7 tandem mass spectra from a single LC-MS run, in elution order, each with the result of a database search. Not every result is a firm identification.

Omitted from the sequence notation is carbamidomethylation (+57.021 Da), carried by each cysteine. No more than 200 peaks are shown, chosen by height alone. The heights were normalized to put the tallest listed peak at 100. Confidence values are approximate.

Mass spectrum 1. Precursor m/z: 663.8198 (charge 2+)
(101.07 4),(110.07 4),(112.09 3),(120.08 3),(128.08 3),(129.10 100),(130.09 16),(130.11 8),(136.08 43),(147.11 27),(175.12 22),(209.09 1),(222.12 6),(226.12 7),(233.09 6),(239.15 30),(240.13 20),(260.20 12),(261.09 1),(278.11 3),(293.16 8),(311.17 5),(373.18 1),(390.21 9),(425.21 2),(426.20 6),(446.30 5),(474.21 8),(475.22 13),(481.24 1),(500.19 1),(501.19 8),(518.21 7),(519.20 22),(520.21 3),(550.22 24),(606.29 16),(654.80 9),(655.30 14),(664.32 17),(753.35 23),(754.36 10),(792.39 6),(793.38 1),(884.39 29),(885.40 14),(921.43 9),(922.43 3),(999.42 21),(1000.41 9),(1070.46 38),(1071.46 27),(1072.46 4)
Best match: YNKECADSVIK
Match confidence: 95%
Mods: only the fixed ones | Matched intensity: 36%
Fragment ions: y1-H2O+ at 129.10, y1-NH3+ at 130.09, y1-H2O+ iso1 at 130.11, imm(Y) at 136.08, y1+ at 147.11, y2+ at 260.20, b2-NH3+ at 261.09, b2+ at 278.11, y4+ at 446.30, prec-NH3++ at 655.30, y7+ at 792.39, y8+ at 921.43, y8+ iso1 at 922.43

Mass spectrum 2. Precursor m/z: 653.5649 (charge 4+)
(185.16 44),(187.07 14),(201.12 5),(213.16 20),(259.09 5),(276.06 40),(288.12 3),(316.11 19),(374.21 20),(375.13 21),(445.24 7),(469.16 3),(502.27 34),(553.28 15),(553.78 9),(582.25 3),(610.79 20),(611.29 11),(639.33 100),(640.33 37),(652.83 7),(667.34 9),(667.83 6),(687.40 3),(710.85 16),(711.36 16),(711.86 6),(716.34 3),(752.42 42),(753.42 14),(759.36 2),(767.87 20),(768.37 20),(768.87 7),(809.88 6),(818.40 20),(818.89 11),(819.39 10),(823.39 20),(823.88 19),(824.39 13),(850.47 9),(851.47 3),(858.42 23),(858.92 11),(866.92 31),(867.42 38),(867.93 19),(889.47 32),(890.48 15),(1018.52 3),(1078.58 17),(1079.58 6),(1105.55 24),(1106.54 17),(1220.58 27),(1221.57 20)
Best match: VLSTGEEYPTNSLDSEHIHQAQR
Match confidence: 99%
Mods: none | Matched intensity: 78%
Fragment ions: a2+ at 185.16, internal GE at 187.07, internal LS at 201.12, b2+ at 213.16, internal EE at 259.09, internal TGE at 288.12, internal GEE at 316.11, y3+ at 374.21, y7++ at 445.24, y4+ at 502.27, y9++ at 553.28, y9++ iso1 at 553.78, y10++ at 610.79, y5+ at 639.33, y5+ iso1 at 640.33, y11++ at 667.34, y12++ at 710.85, y12++ iso1 at 711.36, y12++ iso2 at 711.86, b7+ at 716.34, y6+ at 752.42, y6+ iso1 at 753.42, y13-NH3++ at 759.36, y13++ at 767.87, y13++ iso1 at 768.37, y13++ iso2 at 768.87, y14-NH3++ at 809.88, y14++ at 818.40, y15-NH3++ at 858.42, y15-NH3++ iso1 at 858.92, y15++ at 866.92, y15++ iso1 at 867.42, y15++ iso2 at 867.93, y7+ at 889.47, y7+ iso1 at 890.48, y8+ at 1018.52, y9+ at 1105.55, y10+ at 1220.58, y10+ iso1 at 1221.57

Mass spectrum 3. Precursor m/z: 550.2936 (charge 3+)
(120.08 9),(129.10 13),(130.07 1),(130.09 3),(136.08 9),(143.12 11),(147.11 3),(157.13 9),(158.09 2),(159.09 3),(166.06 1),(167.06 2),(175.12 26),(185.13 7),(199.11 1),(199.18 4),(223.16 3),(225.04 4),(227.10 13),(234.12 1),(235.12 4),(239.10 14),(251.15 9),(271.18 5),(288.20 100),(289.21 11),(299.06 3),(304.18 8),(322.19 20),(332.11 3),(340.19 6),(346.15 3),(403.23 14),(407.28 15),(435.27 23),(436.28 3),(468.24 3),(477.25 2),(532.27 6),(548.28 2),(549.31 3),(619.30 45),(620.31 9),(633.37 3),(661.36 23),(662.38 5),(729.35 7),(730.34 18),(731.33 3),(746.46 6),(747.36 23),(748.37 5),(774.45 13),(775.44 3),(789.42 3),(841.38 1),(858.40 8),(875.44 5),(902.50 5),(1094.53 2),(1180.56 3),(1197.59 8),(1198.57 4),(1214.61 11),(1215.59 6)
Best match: IALHPELQQSEDLR
Match confidence: 95%
Mods: none | Matched intensity: 76%
Fragment ions: a2+ at 157.13, y1-NH3+ at 158.09, y1+ at 175.12, b2+ at 185.13, internal PE-CO at 199.11, internal LH-CO at 223.16, internal PE at 227.10, internal HP at 235.12, internal LH at 251.15, y2-NH3+ at 271.18, y2+ at 288.20, y2+ iso1 at 289.21, b6-H2O++ at 322.19, internal SED at 332.11, internal PEL at 340.19, y3+ at 403.23, a4+ at 407.28, b4+ at 435.27, b4+ iso1 at 436.28, internal PELQ at 468.24, internal LHPE at 477.25, y4+ at 532.27, y5+ at 619.30, y5+ iso1 at 620.31, a6+ at 633.37, b6+ at 661.36, y6-H2O+ at 729.35, y6-NH3+ at 730.34, y6+ at 747.36, b7+ at 774.45, y7-NH3+ at 858.40, b8+ at 902.50, y10-NH3+ at 1197.59, y10+ at 1214.61

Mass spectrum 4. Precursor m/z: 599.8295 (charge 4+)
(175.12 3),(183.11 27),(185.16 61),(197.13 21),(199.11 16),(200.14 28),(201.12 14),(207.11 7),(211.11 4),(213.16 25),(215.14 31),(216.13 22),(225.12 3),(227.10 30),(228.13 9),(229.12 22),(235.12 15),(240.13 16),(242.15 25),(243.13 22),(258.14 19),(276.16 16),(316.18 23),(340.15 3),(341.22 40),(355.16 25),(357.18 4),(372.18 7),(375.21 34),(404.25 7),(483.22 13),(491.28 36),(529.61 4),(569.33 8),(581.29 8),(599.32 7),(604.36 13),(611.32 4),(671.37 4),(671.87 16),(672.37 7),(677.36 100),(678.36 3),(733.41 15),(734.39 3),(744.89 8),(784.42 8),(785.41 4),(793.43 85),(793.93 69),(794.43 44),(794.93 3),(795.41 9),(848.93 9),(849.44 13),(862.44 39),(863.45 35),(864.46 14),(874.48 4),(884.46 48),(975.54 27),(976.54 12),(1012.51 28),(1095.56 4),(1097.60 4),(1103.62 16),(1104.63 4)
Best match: VLQVEIEPEQQKLEEISKEK
Match confidence: 99%
Mods: none | Matched intensity: 73%
Fragment ions: internal IS-H2O at 183.11, a2+ at 185.16, internal EP-CO at 199.11, internal QV-CO at 200.14, internal IS at 201.12, internal VE-H2O at 211.11, b2+ at 213.16, internal EI-CO at 215.14, internal SK at 216.13, internal EI-H2O at 225.12, internal EP at 227.10, internal QV at 228.13, internal VE at 229.12, internal LQ at 242.15, internal EI at 243.13, y2-H2O+ at 258.14, y2+ at 276.16, b3+ at 341.22, internal PEQ at 355.16, internal QVE at 357.18, y3+ at 404.25, internal PEQQ at 483.22, y4+ at 491.28, b5+ at 569.33, y5+ at 604.36, internal PEQQK at 611.32, y11-H2O++ at 671.37, y11-NH3++ at 671.87, y11-NH3++ iso1 at 672.37, y6+ at 733.41, y12++ at 744.89, y13-H2O++ at 784.42, y13++ at 793.43, y13++ iso1 at 793.93, y13++ iso2 at 794.43, y13++ iso3 at 794.93, y14-H2O++ at 848.93, y14-NH3++ at 849.44, y7+ at 862.44, y7+ iso1 at 863.45, y7+ iso2 at 864.46, y8+ at 975.54, y8+ iso1 at 976.54, y9+ at 1103.62

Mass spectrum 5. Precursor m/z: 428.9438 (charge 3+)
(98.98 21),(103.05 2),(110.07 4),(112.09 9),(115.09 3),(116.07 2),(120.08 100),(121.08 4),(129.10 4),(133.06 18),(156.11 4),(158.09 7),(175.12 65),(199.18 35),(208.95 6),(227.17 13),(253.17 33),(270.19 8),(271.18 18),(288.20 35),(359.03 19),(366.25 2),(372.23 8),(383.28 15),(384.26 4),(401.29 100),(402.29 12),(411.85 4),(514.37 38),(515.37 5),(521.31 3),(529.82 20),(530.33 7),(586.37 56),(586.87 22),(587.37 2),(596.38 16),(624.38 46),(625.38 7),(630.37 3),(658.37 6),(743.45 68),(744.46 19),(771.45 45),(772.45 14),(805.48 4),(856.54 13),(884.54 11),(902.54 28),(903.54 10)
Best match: ILRPSGFILIR
Match confidence: 50%
Runners-up: ILRPSGFIIIR (50%)
I/L variants: identical fragment masses.
Fragment ions (first sequence): imm(R-NH3) at 112.09, imm(F) at 120.08, imm(F) iso1 at 121.08, y1-NH3+ at 158.09, y1+ at 175.12, a2+ at 199.18, b2+ at 227.17, y2-H2O+ at 270.19, y2-NH3+ at 271.18, y2+ at 288.20, b3-NH3+ at 366.25, b3+ at 383.28, y3-NH3+ at 384.26, y3+ at 401.29, y3+ iso1 at 402.29, y4+ at 514.37, y4+ iso1 at 515.37, y9-NH3++ at 521.31, y9++ at 529.82, y9++ iso1 at 530.33, y10++ at 586.37, y10++ iso1 at 586.87, y10++ iso2 at 587.37, a6+ at 596.38, b6+ at 624.38, b6+ iso1 at 625.38, a7+ at 743.45, a7+ iso1 at 744.46, b7+ at 771.45, b7+ iso1 at 772.45, y7+ at 805.48, a8+ at 856.54, b8+ at 884.54, y8+ at 902.54, y8+ iso1 at 903.54

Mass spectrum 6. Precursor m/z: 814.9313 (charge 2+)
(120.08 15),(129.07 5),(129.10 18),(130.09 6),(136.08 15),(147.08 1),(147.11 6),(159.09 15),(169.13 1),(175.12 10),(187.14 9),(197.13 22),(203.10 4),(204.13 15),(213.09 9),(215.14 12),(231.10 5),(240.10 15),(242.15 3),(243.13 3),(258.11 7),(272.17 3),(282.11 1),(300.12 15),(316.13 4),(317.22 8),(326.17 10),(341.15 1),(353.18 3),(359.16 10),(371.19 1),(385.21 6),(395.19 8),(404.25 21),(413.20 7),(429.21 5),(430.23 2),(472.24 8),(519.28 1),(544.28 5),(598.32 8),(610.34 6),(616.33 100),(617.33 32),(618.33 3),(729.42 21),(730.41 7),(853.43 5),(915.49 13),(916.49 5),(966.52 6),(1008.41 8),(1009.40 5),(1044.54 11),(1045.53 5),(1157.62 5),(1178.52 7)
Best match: LTEQLEWLPDSLGK
Match confidence: 99%
Mods: none | Matched intensity: 79%
Fragment ions: y1-H2O+ at 129.10, y1-NH3+ at 130.09, y1+ at 147.11, imm(W) at 159.09, a2+ at 187.14, b2-H2O+ at 197.13, internal TE-CO at 203.10, y2+ at 204.13, internal PD at 213.09, b2+ at 215.14, internal TE at 231.10, internal EQ-H2O at 240.10, internal QL at 242.15, internal EQ at 258.11, internal PDS-H2O at 282.11, internal PDS at 300.12, internal EW at 316.13, y3+ at 317.22, b3-H2O+ at 326.17, internal TEQ-H2O at 341.15, internal TEQ at 359.16, internal EQL at 371.19, y4+ at 404.25, internal LPDS at 413.20, internal LEW at 429.21, b4+ at 472.24, y5+ at 519.28, y6-H2O+ at 598.32, y6+ at 616.33, y6+ iso1 at 617.33, y6+ iso2 at 618.33, y7+ at 729.42, y7+ iso1 at 730.41, y8+ at 915.49, y9+ at 1044.54, y9+ iso1 at 1045.53, y10+ at 1157.62

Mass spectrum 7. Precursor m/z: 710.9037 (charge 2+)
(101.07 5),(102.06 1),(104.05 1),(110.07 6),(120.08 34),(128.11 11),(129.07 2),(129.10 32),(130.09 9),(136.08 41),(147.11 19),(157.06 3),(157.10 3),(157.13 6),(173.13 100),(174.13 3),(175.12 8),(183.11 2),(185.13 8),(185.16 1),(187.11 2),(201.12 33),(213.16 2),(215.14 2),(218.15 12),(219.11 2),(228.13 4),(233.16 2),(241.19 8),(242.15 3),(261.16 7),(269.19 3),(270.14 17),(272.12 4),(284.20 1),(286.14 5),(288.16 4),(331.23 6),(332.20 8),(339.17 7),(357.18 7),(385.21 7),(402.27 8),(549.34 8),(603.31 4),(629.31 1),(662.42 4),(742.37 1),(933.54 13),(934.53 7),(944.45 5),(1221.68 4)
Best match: SLSSLGDVIFALAK
Match confidence: 99%
Mods: none | Matched intensity: 73%
Fragment ions: imm(F) at 120.08, y1-H2O+ at 129.10, y1-NH3+ at 130.09, y1+ at 147.11, internal AL-CO at 157.13, a2+ at 173.13, a2+ iso1 at 174.13, b2-H2O+ at 183.11, internal AL at 185.13, internal VI-CO at 185.16, b2+ at 201.12, internal VI at 213.16, y2+ at 218.15, internal FA at 219.11, internal IF-CO at 233.16, internal IF at 261.16, b3-H2O+ at 270.14, internal GDV at 272.12, internal LGD at 286.14, b3+ at 288.16, y3+ at 331.23, internal IFA at 332.20, b4-H2O+ at 357.18, internal LGDV at 385.21, y4+ at 402.27, y5+ at 549.34, y6+ at 662.42, y9+ at 933.54

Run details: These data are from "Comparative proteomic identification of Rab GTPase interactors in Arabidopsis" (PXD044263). organism=Arabidopsis thaliana. The study sought candidate interactors of post-Golgi Rab GTPases in Arabidopsis roots. GFP-tagged RAB-A5c, RAB-A2a and RAB-G3f were pulled down with anti-GFP beads from crosslinked microsomes, with untagged wild-type Col-0 plants as control, about three replicates per line. Interactor lists were ranked by comparing the proteomes. Sample conditions: strain: Col-0; material: roots; treatment: naphthyl acetic acid; dose: 5 µM; time: 3 days after treatment (17 days growth); medium: 0.3x Murashige and Skoog, 1% sucrose, liquid; extract: anti-GFP co-immunoprecipitation of crosslinked microsomes. The proteins were cleaved with trypsin. Instrument for these spectra: Q Exactive.